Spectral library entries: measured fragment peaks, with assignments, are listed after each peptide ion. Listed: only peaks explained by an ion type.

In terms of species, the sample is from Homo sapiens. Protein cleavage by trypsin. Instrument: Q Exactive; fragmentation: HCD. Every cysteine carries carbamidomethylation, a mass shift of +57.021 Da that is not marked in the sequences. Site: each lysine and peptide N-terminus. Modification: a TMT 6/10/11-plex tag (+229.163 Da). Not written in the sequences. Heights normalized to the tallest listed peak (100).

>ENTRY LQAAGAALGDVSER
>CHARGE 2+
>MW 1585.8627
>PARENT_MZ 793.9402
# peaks
"158.093","6" <y1-17>
"175.119","38" <y1>
"230.170","100" <intact tag>
"315.259","27" <a1>
"343.254","33" <b1>
"374.167","4" <y3-17>
"391.195","4" <y3>
"471.312","39" <b2>
"472.251","6" <y4-18>
"490.262","66" <y4>
"542.349","19" <b3>
"613.389","11" <b4>
"662.311","4" <y6>
"670.407","16" <b5>
"741.446","15" <b6>
"812.479","30" <b7>
"925.566","6" <b8>
"974.487","17" <y10>
"1045.527","17" <y11>
"1097.619","22" <b10>
"1116.563","21" <y12>
"1227.596","7" <y13-17>
"1244.623","20" <y13>
How sure: firm, 99%

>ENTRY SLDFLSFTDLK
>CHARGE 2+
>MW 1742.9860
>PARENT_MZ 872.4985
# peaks
"230.170","78" <intact tag>
"289.207","11" <a1>
"312.155","2" <int(TDL-18)>
"317.202","24" <b1>
"330.166","8" <int(TDL)>
"376.276","30" <y1>
"402.291","5" <a2>
"430.286","12" <b2>
"489.359","77" <y2>
"545.313","100" <b3>
"604.388","15" <y3>
"664.388","5" <a4>
"692.381","32" <b4>
"705.433","13" <y4>
"777.471","13" <a5>
"805.468","24" <b5>
"852.501","15" <y5>
"863.492","5" <precursor-18(2+)>
"874.488","10" <b6-18>
"892.499","15" <b6>
"939.534","27" <y6>
"1021.559","5" <b7-18>
"1052.624","10" <y7>
"1199.688","26" <y8>
"1255.637","33" <b9>
"1427.796","3" <y10>
How sure: firm, 99%

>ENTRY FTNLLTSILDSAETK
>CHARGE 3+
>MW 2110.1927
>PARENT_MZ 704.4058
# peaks
"171.076","7" <int(TS-18)>
"189.087","4" <int(TS)>
"230.170","36" <intact tag>
"376.276","53" <y1>
"377.238","6" <b1>
"460.277","12" <b2-18>
"477.324","71" <y2>
"588.356","9" <y3-18>
"592.330","100" <b3>
"606.368","74" <y3>
"764.436","22" <y5>
"818.498","54" <b5>
"879.463","34" <y6>
"919.542","20" <b6>
"988.569","58" <b7-18>
"992.545","18" <y7>
"1006.577","20" <b7>
How sure: firm, 99%